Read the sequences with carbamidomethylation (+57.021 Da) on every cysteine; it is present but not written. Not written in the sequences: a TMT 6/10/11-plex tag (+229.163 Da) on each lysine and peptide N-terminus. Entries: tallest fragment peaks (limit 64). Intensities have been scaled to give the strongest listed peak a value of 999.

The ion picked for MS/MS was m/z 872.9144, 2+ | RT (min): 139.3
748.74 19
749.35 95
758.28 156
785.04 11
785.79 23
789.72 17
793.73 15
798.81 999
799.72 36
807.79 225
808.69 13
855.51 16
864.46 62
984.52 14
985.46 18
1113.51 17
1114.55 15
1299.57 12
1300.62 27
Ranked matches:
1. ATASCTYEGENTVL (0.60)
Interpreted peaks:
- b8, 1113.51
- b8 isotope, 1114.55
- b10, 1299.57

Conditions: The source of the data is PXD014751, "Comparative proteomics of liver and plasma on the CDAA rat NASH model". Species: Rattus norvegicus. Recorded for this sample: strain: Han Wistar (RjHan:WI); time: 12 weeks on diet; diet: CDAA and CSAA animals mixed in one TMT plex. The digesting enzyme was trypsin. Fragmentation by CID; spectra measured on Orbitrap Fusion Lumos. Fragment masses are of low resolution, good to about 0.5 m/z.